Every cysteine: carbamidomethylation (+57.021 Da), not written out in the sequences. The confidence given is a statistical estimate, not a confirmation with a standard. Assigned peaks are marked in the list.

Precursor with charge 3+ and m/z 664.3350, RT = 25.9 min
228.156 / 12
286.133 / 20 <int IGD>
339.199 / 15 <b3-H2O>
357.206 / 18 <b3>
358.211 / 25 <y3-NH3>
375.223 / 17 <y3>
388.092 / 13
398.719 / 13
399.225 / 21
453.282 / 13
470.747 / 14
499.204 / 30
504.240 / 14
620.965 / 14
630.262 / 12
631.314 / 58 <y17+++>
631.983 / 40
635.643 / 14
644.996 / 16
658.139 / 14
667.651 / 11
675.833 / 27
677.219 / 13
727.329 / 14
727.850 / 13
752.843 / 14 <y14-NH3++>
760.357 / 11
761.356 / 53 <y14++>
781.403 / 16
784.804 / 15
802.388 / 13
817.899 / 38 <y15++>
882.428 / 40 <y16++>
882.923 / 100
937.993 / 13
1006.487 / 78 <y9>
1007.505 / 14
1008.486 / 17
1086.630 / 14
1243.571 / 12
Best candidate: VKEIGDTNKPGNTDFSIR
Probability: 0.60
Close rivals: other, probability 0.40
Observed mass: 1989.983 Da

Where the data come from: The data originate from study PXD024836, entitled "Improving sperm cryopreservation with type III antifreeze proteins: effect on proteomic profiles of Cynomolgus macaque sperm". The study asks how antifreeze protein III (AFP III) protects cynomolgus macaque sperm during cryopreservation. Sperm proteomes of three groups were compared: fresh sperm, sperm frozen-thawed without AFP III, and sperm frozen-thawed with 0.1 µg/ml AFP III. Protease used: trypsin. What were the spectra measured on? timsTOF Pro.